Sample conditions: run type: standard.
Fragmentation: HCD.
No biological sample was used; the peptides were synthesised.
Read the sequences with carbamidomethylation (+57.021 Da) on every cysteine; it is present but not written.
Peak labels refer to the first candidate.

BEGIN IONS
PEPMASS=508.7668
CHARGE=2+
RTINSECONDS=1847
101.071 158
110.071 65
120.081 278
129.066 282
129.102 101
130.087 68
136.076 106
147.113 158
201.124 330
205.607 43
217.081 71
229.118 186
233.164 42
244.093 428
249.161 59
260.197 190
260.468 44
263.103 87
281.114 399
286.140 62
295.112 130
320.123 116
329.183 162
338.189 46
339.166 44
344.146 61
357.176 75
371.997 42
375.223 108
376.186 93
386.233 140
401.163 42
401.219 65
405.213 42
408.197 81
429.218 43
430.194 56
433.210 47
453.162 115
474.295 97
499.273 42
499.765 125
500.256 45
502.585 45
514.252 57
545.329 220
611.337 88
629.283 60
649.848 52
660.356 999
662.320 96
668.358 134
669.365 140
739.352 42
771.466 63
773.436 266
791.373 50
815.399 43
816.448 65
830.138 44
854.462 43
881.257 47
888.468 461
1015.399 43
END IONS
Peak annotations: 101.07 (a2), 129.07 (b2), 129.10 (y1-H2O), 130.09 (y1-NH3), 147.11 (y1), 201.12 (internal DI-CO), 229.12 (internal DI), 244.09 (b3), 260.20 (y2), 286.14 (internal DAV), 329.18 (a4), 339.17 (b4-H2O), 344.15 (internal DID), 357.18 (b4), 375.22 (y3), 474.30 (y4), 499.77 (p-H2O++), 500.26 (p-NH3++), 545.33 (y5), 660.36 (y6), 773.44 (y7), 888.47 (y8)
First choice: GADIDAVDIK [very strong, 99%]
Mods: none; Calculated mass: 1015.5186 Da; Backbone bonds with an ion: 8 of 9; Observed mass: 1015.519 Da; Stretches of unproven order: G1-A2